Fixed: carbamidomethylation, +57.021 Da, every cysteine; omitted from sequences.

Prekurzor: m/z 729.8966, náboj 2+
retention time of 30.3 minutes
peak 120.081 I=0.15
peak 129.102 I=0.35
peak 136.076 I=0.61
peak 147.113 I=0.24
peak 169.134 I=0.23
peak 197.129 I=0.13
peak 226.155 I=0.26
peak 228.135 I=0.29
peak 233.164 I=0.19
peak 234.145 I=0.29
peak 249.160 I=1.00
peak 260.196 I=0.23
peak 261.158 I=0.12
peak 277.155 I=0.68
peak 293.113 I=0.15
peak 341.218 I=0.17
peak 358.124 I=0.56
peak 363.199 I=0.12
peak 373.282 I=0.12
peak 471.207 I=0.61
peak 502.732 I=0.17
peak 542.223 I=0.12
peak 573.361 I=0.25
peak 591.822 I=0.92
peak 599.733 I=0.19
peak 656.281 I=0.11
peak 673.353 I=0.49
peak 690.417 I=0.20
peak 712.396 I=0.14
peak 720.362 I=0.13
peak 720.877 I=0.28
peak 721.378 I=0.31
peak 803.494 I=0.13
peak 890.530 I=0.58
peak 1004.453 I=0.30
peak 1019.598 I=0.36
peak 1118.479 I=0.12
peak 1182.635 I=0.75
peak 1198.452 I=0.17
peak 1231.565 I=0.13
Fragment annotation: a2 (249.160); y10^2 (591.822); y10 (1182.635); b2 (277.155); imm. Y (136.076); y8 (890.530); y11^2 (673.353); y1-18 (129.102); p-17^2 (721.378); y2 (234.145); LN internal (228.135); y1 (147.113); y6 (690.417); YE internal (293.113); y7 (803.494)
Shortlist:
#1 LYYESLNKTLSK: 0.99
Formula: C67H107N15O21 | Theoretical neutral mass: 1457.7766 Da | Mass error: +1.4 ppm | Matched intensity: 57% | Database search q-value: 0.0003 | Neutral mass: 1457.779 Da | Termini: one end was not made by the enzyme

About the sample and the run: Experimental condition: run type: standard; material: synthetic tryptic peptide pool. Instrument and fragmentation method: Orbitrap Fusion ETD, HCD. No biological sample was used; the peptides were synthesised.